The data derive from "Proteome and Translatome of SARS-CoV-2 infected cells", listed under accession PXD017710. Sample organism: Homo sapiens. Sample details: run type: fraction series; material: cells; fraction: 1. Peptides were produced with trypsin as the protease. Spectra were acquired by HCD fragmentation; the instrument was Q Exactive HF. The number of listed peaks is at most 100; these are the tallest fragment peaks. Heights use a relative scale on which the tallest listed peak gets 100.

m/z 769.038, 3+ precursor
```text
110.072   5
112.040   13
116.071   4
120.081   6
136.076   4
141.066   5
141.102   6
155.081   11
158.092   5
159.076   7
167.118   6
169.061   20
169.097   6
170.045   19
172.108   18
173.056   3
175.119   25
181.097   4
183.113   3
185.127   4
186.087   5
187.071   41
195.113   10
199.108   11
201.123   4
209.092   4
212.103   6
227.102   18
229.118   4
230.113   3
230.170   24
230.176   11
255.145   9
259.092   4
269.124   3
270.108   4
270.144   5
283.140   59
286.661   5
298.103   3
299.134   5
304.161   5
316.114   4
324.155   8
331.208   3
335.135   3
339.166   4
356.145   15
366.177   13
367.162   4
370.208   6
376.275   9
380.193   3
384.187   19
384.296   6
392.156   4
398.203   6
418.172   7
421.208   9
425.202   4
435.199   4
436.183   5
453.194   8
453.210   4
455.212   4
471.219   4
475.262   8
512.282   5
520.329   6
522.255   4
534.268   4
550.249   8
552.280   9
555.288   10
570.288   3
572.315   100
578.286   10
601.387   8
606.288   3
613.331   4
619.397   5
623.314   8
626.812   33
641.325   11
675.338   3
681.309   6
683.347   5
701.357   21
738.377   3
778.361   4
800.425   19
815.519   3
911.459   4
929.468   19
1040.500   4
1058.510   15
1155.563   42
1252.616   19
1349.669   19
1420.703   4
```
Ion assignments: 175.119 y1, 331.208 y3, 475.262 y5, 572.315 y6, 286.661 y6²⁺, 701.357 y7, 800.425 y8, 929.468 y9, 1058.510 y10, 1155.563 y11, 578.286 y11²⁺, 1252.616 y12, 626.812 y12²⁺, 1349.669 y13, 675.338 y13²⁺, 1420.703 y14, 187.071 b2, 316.114 b3, 158.092 y1-NH3, 555.288 y6-NH3, 683.347 y7-H2O, 911.459 y9-H2O, 1040.500 y10-H2O, 169.061 b2-H2O, 298.103 b3-H2O, 159.076 a2, 141.102 internal AP-CO, 155.081 internal PG, 167.118 internal PP-CO, 169.097 internal AP, 186.087 internal GQ, 195.113 internal PP, 199.108 internal EP-CO, 201.123 internal EV-CO, 209.092 internal EP-H2O, 212.103 internal QT-H2O, 227.102 internal EP, 229.118 internal EV, 230.113 internal QT, 259.092 internal EE, 283.140 internal PGQ, 299.134 internal PGSG, 324.155 internal PPE, 356.145 internal PEE, 384.187 internal PGQT, 398.203 internal PGSGV, 421.208 internal PPPE, 453.194 internal PPEE, 455.212 internal PEEV, 471.219 internal PGQTS, 550.249 internal PPPEE, 570.288 internal PGQTSV, 681.309 internal PPEEVE
Proposed peptide: [+42.0106]-SGEPGQTSVAPPPEEVEPGSGVR
Reliability: almost certain
Modifications: acetylation on the N-terminus | Molecular formula: C97H153N27O38 | Explained intensity: 70% | Bonds covered: 14 of 22 | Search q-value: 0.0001 | From protein: Migration and invasion enhancer 1 (MIEN1, Q9BRT3) | Species: Homo sapiens | Order not shown by the fragments: S1-G2, P4-V9, G19-S20, G21-V22